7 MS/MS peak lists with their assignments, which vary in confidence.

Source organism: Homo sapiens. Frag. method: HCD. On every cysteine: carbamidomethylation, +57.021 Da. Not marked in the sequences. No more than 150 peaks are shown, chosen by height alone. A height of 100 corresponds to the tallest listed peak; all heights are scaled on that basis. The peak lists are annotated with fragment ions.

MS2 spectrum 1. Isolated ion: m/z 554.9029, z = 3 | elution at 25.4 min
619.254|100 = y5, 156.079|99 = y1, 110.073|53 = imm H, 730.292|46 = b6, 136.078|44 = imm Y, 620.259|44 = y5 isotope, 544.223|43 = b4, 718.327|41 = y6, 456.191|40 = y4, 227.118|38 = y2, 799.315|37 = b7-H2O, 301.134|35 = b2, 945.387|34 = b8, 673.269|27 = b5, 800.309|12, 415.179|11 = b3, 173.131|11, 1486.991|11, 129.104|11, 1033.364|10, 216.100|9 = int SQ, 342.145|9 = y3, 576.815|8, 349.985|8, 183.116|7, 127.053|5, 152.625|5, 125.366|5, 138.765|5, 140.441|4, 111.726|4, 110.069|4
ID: HYNEEGSQVYNDAH
ID confidence: 99%
Runners-up: n/a

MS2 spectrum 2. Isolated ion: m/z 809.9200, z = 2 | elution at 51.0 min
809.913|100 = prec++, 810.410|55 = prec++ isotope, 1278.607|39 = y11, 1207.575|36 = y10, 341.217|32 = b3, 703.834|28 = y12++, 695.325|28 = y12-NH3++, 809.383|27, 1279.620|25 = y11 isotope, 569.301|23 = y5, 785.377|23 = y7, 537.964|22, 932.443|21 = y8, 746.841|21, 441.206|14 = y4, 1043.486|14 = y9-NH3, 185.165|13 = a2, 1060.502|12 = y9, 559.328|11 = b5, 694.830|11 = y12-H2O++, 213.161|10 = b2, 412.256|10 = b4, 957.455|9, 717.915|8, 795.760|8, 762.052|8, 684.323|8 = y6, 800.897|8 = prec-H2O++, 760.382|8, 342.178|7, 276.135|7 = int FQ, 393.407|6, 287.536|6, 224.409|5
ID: LVQAFQFTDKHGEV
ID confidence: 99%
Runners-up: n/a

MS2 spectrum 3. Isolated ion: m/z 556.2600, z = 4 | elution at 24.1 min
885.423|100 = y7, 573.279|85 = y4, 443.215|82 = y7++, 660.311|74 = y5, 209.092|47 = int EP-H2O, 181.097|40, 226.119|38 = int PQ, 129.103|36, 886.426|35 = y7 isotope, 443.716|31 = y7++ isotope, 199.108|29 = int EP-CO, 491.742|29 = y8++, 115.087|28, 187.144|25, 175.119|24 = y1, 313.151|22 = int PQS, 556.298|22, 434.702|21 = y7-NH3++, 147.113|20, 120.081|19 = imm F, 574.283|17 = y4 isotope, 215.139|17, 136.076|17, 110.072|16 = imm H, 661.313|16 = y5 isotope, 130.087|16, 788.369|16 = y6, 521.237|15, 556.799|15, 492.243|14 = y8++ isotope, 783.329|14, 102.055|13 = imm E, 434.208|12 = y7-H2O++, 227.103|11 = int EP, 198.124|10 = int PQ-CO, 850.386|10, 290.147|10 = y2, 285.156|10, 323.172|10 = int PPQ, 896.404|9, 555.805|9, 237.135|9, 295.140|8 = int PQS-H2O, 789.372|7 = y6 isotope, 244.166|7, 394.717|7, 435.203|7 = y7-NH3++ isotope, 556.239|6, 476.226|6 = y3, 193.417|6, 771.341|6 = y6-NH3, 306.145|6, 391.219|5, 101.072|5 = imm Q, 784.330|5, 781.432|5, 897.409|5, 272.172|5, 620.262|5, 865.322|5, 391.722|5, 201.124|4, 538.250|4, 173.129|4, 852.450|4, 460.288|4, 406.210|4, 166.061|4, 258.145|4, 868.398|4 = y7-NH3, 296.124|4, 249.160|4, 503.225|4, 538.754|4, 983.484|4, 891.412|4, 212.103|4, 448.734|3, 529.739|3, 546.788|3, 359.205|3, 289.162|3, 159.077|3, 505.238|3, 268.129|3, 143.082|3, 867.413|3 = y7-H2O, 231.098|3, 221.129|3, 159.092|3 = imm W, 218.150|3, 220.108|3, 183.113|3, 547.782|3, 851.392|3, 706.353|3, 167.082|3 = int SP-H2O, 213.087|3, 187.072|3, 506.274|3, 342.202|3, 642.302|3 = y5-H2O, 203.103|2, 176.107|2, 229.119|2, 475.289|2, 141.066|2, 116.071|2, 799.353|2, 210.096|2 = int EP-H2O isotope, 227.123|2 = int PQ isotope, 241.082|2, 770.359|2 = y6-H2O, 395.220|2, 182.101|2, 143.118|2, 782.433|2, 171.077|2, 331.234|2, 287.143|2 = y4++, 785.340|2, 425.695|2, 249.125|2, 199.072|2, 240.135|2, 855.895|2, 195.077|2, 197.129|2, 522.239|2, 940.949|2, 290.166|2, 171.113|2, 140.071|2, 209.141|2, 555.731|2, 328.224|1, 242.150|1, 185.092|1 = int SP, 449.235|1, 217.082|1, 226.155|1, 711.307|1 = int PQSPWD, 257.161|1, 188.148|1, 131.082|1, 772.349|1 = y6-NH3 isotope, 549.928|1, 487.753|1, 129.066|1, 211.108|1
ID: [+42.0106]-ARHFWQQDEPPQSPWDR
ID confidence: 99%
Runners-up: n/a

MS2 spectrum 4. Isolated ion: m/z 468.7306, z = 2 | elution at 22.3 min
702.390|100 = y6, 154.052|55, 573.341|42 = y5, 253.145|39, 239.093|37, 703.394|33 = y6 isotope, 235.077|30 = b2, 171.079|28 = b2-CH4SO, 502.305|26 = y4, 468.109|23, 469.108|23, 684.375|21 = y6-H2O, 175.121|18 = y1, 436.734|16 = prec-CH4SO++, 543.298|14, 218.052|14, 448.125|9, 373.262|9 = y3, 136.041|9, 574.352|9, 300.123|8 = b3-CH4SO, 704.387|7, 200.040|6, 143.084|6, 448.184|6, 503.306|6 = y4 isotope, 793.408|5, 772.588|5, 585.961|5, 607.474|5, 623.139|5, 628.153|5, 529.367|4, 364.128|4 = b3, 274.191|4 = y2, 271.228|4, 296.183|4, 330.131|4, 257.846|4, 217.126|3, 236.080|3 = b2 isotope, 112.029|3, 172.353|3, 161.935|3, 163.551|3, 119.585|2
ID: SM[+15.9949]EAEVVR
ID confidence: 99%
Runners-up: n/a

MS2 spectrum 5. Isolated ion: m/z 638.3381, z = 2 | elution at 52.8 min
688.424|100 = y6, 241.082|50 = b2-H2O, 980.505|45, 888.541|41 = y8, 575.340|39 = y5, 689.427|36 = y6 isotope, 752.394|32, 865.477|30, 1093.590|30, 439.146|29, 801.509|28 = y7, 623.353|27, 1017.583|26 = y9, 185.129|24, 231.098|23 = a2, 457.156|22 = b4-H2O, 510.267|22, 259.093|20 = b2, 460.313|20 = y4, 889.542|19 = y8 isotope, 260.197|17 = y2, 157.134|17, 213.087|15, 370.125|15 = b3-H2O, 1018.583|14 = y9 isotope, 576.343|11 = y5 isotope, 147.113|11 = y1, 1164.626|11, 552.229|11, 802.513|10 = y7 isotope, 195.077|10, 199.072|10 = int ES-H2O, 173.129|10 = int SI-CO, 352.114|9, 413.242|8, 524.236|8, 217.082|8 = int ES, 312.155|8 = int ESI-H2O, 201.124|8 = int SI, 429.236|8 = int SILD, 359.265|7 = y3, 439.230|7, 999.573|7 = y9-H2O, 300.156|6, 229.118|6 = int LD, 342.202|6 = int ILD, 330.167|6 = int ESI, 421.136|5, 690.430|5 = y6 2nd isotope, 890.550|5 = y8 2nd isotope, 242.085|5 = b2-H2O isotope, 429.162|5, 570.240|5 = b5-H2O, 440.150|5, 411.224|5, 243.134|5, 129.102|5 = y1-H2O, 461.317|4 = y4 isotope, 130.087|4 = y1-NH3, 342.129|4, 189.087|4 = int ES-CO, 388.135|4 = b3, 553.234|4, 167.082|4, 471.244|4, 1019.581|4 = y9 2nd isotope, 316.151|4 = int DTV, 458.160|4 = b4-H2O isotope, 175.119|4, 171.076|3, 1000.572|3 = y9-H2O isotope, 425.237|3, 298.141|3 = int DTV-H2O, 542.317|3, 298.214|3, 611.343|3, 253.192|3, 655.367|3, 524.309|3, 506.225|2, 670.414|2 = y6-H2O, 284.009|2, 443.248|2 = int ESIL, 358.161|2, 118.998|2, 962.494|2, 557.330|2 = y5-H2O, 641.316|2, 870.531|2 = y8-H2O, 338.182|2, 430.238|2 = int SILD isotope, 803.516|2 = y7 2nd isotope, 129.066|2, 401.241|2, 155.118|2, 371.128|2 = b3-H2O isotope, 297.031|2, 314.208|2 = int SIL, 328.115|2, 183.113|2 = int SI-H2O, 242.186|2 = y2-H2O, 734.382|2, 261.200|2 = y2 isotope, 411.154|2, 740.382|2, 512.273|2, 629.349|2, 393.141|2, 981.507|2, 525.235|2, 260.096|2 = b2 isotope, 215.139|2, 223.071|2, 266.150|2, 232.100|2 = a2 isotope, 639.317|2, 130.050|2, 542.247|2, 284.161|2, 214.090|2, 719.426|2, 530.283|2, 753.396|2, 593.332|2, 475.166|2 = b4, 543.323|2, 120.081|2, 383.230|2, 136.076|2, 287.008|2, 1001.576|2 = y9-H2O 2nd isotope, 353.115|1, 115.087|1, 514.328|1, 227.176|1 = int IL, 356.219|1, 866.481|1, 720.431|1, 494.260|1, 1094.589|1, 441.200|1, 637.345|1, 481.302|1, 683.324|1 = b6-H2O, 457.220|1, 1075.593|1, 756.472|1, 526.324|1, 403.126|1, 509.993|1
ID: EEESILDTVLK
ID confidence: 99%
Runners-up: n/a

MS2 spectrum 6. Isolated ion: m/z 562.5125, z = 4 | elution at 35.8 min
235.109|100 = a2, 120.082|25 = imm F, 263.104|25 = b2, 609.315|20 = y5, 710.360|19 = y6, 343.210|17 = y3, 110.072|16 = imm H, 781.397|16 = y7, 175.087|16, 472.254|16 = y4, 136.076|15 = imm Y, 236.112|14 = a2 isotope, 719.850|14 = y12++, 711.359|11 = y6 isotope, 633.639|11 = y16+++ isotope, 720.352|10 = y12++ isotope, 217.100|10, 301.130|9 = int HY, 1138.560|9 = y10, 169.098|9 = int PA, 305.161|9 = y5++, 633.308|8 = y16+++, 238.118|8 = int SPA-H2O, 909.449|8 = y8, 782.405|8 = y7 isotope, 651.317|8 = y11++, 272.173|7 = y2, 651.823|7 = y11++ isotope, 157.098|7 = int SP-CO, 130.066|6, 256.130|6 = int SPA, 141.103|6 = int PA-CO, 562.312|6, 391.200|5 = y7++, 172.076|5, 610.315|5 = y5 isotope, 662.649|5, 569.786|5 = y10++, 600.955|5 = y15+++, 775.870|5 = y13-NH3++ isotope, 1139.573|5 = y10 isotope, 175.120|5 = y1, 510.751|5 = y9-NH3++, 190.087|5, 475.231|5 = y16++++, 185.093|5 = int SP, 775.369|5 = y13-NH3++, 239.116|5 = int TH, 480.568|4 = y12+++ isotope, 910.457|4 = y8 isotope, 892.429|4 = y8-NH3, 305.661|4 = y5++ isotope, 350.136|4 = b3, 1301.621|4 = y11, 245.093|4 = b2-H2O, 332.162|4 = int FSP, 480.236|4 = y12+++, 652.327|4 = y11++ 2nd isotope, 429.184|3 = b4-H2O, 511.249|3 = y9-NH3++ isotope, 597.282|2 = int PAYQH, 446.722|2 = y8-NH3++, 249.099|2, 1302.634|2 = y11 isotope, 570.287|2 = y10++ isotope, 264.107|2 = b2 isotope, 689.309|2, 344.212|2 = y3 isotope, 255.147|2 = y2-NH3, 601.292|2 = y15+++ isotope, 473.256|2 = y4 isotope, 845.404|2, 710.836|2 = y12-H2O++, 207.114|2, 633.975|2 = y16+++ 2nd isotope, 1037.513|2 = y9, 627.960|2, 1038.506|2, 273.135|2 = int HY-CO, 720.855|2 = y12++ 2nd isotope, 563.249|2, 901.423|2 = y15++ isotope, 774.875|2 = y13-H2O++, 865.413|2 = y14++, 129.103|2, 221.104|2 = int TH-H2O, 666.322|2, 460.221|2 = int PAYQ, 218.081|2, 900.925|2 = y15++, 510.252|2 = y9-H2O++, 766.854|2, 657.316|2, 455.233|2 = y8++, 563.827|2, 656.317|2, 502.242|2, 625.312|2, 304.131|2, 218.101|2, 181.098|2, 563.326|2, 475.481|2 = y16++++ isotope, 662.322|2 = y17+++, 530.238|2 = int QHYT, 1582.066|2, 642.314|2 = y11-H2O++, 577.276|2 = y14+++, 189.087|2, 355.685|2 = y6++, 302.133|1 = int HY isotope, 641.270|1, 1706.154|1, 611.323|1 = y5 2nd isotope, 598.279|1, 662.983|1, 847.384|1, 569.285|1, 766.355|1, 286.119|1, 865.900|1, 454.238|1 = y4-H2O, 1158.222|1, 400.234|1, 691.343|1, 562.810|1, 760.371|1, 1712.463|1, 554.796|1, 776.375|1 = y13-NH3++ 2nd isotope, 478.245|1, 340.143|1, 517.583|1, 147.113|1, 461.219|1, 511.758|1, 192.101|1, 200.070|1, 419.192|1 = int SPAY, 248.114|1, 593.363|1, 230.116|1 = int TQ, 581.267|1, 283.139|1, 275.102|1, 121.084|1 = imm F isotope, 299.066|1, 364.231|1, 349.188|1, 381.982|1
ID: N[+0.9840]FSPAYQHYTQQATHEAPR
ID confidence: 99%
Runners-up: n/a

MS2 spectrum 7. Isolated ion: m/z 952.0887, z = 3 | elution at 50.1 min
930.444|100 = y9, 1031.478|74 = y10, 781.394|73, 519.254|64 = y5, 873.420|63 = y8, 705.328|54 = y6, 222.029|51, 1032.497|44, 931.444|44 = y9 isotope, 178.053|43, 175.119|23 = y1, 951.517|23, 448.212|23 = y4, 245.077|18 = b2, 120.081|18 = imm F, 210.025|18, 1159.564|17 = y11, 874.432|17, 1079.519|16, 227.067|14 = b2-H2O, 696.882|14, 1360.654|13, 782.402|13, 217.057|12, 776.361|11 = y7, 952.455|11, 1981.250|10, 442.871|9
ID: EDEDNKKDDGISFSNQTGPAWAGSER picked at isotope +1
ID confidence: 55%
Runners-up: EDEDNKKDDGISFSN[+0.9840]QTGPAWAGSER (15%); EDEDN[+0.9840]KKDDGISFSNQTGPAWAGSER (15%)